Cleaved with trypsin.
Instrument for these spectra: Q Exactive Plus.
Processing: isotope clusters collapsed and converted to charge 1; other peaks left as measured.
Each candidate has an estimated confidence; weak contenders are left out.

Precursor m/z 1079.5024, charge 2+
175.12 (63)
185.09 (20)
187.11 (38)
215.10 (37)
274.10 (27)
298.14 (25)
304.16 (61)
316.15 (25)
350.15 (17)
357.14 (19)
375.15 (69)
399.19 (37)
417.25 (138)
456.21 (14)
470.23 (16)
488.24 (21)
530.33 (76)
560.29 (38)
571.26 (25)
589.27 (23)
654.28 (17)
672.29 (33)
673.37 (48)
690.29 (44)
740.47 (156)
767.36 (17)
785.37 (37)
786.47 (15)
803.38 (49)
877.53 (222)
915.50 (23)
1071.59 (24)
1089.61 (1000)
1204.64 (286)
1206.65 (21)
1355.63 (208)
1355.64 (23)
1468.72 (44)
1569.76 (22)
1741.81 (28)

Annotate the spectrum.
175.12 is y1 | 304.16 is y2 | 417.25 is y3 | 530.33 is y4 | 740.47 is y6 | 877.53 is y7 | 1089.61 is y9 | 1204.64 is y10 | 1355.63 is y11 | 1468.72 is y12 | 1569.76 is y13 | 1741.81 is y15 | 215.10 is b2 | 316.15 is b3 | 690.29 is b7 | 803.38 is b8 | 298.14 is b3-H2O | 399.19 is b4-H2O | 456.21 is b5-H2O | 672.29 is b7-H2O | 187.11 is a2 | 274.10 is internal TGD | 350.15 is internal PDH | 375.15 is internal TTGD | 560.29 is internal PDHPI

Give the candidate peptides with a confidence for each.
DVTTGDTLC(+47.98)DPDHPIILER - high, 90%

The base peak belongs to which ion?
m/z 1089.61 = y9; the last 9 residues (PDHPIILER), charge 1+.

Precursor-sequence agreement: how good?
Computed m/z 1079.5021, giving +0.3 ppm error.